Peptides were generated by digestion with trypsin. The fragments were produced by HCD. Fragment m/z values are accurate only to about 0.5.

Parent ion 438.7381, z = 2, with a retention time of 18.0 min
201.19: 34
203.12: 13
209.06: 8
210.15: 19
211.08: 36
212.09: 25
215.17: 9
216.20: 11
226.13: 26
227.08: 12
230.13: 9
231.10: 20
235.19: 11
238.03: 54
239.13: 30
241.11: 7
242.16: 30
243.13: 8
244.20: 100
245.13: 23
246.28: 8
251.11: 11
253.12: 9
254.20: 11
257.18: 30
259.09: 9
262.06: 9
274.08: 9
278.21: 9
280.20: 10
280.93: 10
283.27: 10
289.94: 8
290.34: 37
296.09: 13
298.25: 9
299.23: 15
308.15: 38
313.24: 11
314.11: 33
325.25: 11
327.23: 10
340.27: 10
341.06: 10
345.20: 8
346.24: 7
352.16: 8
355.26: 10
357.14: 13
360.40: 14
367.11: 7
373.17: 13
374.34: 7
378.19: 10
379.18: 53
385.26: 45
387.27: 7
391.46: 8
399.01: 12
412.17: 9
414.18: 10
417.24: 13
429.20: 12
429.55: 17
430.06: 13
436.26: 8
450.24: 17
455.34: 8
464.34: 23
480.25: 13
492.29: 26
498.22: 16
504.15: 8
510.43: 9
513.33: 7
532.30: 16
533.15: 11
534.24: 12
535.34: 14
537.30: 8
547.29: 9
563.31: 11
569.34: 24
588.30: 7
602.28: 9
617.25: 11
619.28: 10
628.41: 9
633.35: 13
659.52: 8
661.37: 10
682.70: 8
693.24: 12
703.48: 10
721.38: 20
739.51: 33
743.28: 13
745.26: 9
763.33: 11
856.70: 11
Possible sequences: {"HGIAIAGTH": "near certain, 99%"}
PTMs: none; Monoisotopic mass: 875.4613 Da; Precursor error: +0.3 ppm; Cleavages seen: 7 of 8; Precursor neutral mass: 875.462 Da; Cleavage: one end was not made by the enzyme; Residues the ladder does not order: G2-I3
Assignments:
* 257.18 = y2
* 280.20 = a3
* 296.09 = y3-H2O
* 308.15 = b3
* 314.11 = y3
* 367.11 = y4-H2O
* 379.18 = b4
* 385.26 = y4
* 492.29 = b5
* 498.22 = y5
* 563.31 = b6
* 569.34 = y6
* 721.38 = b8
* 739.51 = y8